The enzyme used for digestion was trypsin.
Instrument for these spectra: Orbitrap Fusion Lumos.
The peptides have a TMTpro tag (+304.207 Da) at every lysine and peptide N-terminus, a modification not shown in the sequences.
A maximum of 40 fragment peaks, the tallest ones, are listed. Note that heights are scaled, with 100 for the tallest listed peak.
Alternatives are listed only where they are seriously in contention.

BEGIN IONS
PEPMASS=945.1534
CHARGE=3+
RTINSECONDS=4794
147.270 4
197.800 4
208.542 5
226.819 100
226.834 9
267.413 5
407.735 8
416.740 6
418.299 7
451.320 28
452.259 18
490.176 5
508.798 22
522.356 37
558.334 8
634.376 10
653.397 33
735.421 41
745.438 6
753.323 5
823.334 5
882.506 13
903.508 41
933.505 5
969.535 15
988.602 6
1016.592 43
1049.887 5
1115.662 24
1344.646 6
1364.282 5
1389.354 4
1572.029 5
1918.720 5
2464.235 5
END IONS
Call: LTDTPAIVSTDADEMSTQMAK [99%]
Molecular formula: C107[13C]14H203N25[15N]4O43S2
Theoretical neutral mass: 2832.4382 Da
Precursor error: +0.1 ppm
Explained intensity: 55%
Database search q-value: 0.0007
Identified fragments: b(7) 1016.59; b(4) 735.42; b(6) 903.51; y(2) 522.36; y(3) 653.40; y(1) 451.32; b(8) 1115.66; y(6) 969.54; y(5) 882.51; b(3) 634.38; b(1) 418.30; a(7) 988.60; y(9) 1344.65